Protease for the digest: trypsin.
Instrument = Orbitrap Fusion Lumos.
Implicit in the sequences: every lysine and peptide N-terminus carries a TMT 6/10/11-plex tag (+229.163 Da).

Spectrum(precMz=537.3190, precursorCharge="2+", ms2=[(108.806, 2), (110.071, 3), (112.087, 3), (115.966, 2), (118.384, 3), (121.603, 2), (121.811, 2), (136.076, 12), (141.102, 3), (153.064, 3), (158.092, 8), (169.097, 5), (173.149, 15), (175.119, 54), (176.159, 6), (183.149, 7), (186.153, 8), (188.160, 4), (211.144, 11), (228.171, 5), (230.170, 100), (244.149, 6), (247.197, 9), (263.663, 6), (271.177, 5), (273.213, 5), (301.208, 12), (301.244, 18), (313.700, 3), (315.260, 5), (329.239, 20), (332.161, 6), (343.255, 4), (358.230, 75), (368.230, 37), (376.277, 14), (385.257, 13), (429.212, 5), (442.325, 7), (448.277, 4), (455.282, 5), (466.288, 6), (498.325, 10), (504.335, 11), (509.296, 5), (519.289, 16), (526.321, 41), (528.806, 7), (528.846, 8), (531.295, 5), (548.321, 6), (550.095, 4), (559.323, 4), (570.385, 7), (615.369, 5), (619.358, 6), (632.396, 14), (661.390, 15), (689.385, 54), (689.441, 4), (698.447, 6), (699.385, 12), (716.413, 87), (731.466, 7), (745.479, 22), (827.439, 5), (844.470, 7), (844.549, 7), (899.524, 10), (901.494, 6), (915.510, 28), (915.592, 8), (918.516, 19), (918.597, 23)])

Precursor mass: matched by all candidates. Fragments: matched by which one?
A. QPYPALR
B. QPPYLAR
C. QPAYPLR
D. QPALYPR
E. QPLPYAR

Final answer: C, QPAYPLR. Count of matched b and y ions: 6 for A, 6 for B, 10 for C, 8 for D and 6 for E.

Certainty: very high, 98%
Peak annotations: imm(R-NH3) (112.087) | imm(Y) (136.076) | internal PA-CO (141.102) | y1-NH3 (158.092) | internal PA (169.097) | y1 (175.119) | internal PL-CO (183.149) | internal PL (211.144) | intact tag (230.170) | y2-NH3 (271.177) | internal PAY (332.161) | b1 (358.230) | y3-NH3 (368.230) | y3 (385.257) | internal PAYP (429.212) | b2 (455.282) | a3 (498.325) | b3-NH3 (509.296) | b3 (526.321) | p-NH3++ (528.806) | y4-NH3 (531.295) | y4 (548.321) | y5 (619.358) | a4 (661.390) | b4 (689.385) | y6-NH3 (699.385) | y6 (716.413) | b6 (899.524)